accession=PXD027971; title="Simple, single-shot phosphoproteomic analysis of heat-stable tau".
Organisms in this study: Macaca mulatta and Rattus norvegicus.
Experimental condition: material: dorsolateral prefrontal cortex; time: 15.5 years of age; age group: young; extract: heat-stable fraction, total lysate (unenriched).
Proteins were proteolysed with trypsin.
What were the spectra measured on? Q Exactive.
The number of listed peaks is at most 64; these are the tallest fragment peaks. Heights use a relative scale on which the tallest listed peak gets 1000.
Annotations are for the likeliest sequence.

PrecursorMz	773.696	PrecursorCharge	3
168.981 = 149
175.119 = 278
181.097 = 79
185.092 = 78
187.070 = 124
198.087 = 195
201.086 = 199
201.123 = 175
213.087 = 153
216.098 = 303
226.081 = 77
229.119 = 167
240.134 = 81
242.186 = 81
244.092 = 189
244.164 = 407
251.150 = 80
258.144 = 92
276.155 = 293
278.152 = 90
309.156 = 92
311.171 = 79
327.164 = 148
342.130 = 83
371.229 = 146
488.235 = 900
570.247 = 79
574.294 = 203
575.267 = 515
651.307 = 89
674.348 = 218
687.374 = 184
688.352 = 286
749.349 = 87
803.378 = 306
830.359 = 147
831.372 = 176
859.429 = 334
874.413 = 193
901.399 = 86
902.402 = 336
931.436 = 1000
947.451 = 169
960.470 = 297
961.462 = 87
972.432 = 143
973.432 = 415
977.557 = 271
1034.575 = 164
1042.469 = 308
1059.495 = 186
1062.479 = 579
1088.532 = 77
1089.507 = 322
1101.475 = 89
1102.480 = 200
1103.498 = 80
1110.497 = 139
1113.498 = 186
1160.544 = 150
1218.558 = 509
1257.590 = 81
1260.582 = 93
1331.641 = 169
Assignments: 185.092 is int. SP, 187.070 is int. GE, 201.123 is int. LS, 213.087 is int. DP, 229.119 is int. DL, 242.186 is b2, 244.092 is int. GAD, 258.144 is y2-H2O, 276.155 is y2, 309.156 is int. PTQ-H2O, 327.164 is int. PTQ, 342.130 is int. EDP, 371.229 is b3, 488.235 is y4, 570.247 is int. PTQGAD, 575.267 is y5, 674.348 is b6, 688.352 is y6, 803.378 is y7, 874.413 is y8, 931.436 is y9, 947.451 is b9, 1042.469 is y10-NH3, 1059.495 is y10, 1062.479 is b10, 1103.498 is y21++, 1160.544 is y11, 1257.590 is y12, 1260.582 is b12
ID: LKETCVSGEDPTQGADLSPDEK - high
Modifications: none; Matched intensity: 51%; Bonds covered: 15 of 21; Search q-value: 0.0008; Neutral mass: 2318.066 Da; Order not fixed by the main ion series: T4-V6, S7-E9, P19-D20, E21-K22